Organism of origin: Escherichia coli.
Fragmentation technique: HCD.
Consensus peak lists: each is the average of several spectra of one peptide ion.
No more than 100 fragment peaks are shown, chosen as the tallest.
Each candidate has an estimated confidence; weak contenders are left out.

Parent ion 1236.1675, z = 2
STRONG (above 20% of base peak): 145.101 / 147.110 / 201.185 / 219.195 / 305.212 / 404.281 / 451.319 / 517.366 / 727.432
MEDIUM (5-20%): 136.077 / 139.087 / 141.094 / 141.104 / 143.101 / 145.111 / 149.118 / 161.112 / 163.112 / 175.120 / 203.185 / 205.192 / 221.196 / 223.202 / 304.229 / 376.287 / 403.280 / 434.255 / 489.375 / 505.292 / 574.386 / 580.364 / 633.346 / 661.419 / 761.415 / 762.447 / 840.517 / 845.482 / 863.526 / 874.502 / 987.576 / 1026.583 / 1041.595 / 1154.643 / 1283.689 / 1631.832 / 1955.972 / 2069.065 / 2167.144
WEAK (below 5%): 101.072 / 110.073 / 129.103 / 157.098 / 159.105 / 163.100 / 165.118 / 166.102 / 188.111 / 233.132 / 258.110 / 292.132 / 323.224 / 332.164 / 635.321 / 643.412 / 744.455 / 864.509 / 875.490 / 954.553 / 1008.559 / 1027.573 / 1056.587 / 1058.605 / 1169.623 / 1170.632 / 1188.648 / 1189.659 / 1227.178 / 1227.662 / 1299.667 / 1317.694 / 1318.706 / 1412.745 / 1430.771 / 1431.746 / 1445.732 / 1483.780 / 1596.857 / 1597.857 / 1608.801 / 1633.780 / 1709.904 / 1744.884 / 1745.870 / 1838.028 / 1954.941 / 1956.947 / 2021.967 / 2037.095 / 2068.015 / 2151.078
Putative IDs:
- (itraq8)-VIGSTTYQEFSNIFEK(itraq8) [0.99]
Modified residues: an iTRAQ 8-plex tag on the N-terminus and an iTRAQ 8-plex tag on K16
Molecular formula: C99[13C]14H175N25[15N]2O34
Cleavages seen: 15 of 15
Fragment annotation:
y1+ 451.319
y2+ 580.364
y3+ 727.432
y4+ 840.517
y5+ 954.553
y6+ 1041.595
y7+ 1188.648
y8+ 1317.694
y9+ 1445.732
y10+ 1608.801
y11+ 1709.904
y14+ 1954.941
y15+ 2068.015
b1+ 404.281
b2+ 517.366
b3+ 574.386
b4+ 661.419
b5+ 762.447
b6+ 863.526
b7+ 1026.583
b8+ 1154.643
b9+ 1283.689
b10+ 1430.771
b12+ 1631.832
b13+ 1744.884
y7-H2O+ 1170.632
y8-H2O+ 1299.667
b4-H2O+ 643.412
b5-H2O+ 744.455
b6-H2O+ 845.482
b7-H2O+ 1008.559
b10-H2O+ 1412.745
a1+ 376.287
a2+ 489.375
p-H2O++ 1227.178
p-NH3++ 1227.662
QE internal 258.110
YQ internal 292.132
imm(Q) 101.072
imm(Y) 136.077
cleaved tag 305.212
b7+ isotope 1027.573
y7+ isotope 1189.659
y8+ isotope 1318.706
b13+ isotope 1745.870
y14+ isotope 1955.972
y14+ 2nd isotope 1956.947